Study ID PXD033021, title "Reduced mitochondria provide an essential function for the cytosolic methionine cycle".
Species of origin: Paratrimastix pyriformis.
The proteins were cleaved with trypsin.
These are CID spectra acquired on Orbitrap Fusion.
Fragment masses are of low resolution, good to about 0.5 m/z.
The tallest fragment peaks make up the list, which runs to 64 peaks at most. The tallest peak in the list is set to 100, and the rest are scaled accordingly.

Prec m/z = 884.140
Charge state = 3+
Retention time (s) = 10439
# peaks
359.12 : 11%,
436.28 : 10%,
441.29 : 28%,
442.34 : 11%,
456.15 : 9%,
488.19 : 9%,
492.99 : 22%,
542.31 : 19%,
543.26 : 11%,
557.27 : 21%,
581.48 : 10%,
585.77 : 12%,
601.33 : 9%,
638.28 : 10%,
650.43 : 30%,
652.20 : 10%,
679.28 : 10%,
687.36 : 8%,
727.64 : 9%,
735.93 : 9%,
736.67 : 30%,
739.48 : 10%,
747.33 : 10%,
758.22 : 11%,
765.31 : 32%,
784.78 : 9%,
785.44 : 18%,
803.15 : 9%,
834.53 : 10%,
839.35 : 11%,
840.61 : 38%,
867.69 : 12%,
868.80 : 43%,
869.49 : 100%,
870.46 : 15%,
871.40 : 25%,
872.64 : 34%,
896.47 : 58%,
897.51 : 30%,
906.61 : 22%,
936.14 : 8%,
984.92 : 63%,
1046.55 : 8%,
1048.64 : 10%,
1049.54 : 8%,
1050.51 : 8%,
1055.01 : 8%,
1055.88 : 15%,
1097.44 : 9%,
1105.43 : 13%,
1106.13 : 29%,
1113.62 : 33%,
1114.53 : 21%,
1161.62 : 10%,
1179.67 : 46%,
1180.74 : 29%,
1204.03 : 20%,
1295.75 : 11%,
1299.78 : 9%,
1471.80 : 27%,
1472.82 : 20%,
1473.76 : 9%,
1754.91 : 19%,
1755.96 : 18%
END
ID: (+229.16)-ALTGDALLEGEGDPSVGPAETPVLL
Confidence in the match: 90%
Other contenders: none
Modified residues: a TMT 6/10/11-plex tag on the N-terminus
Chemical formula: C114[13C]4H193N26[15N]O41
Theoretical neutral mass: 2649.3952 Da
Explained intensity: 53%
Backbone bonds with an ion: 13 of 24
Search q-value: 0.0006
Source protein: Phosphatidylethanolamine N-methyltransferase (PAPYR_4904, A0ABQ8UNN4)
Protein positions: 464-488
Species: Paratrimastix pyriformis
Cleavage: one end was not made by the enzyme
Explained peaks:
436.28	b7(2+)
441.29	y4
442.34	y4 iso1
492.99	b8(2+)
542.31	y5
557.27	b9(2+)
650.43	b11(2+)
679.28	b12(2+)
687.36	b5
736.67	b13(2+)
784.78	b14(2+)
839.35	y8
868.80	b16-H2O(2+)
871.40	b7
896.47	y9
897.51	y9 iso1
906.61	b17(2+)
1055.01	b20(2+)
1105.43	b21(2+)
1113.62	b9
1114.53	b9 iso1
1161.62	y12-H2O
1179.67	y12
1180.74	y12 iso1
1204.03	b23(2+)
1299.78	b11
1471.80	b13
1472.82	b13 iso1
1754.91	b16
1755.96	b16 iso1